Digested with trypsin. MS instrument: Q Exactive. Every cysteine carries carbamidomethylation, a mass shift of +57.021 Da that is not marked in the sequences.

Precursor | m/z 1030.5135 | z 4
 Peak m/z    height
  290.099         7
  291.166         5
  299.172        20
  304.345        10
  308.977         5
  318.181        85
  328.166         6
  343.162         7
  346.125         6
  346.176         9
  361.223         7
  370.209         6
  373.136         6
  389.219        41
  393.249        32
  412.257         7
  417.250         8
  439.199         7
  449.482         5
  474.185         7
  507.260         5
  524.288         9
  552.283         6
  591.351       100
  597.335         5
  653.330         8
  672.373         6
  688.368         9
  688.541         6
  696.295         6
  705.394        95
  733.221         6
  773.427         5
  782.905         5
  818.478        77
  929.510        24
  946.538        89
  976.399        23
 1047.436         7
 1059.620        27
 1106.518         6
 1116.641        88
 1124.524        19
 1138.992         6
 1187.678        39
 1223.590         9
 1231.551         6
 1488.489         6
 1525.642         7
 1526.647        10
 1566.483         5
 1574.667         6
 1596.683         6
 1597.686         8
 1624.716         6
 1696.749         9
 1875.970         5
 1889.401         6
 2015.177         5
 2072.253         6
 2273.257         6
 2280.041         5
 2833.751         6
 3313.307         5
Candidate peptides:
- GFLAYTEDQVVSSDFISDTHSSVFDALAGIQLNPTFVK, 0.90
Modifications: none; Formula: C187H280N44O61; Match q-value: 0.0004; Observed mass: 4118.025 Da
Annotated peaks:
393.249,y3+
591.351,y5+
705.394,y6+
818.478,y7+
946.538,y8+
1059.620,y9+
1116.641,y10+
1187.678,y11+
318.181,b3+
389.219,b4+
552.283,b5+
653.330,b6+
1124.524,b10+
1223.590,b11+
688.368,y6-NH3+
929.510,y8-NH3+
1106.518,b10-H2O+
361.223,a4+
524.288,a5+
290.099,SSD internal
299.172,GIQ internal
328.166,PTF-H2O internal
343.162,DQV internal
346.125,TED internal
346.176,PTF internal
370.209,AGIQ internal
373.136,EDQ internal
412.257,GIQL internal
474.185,TEDQ internal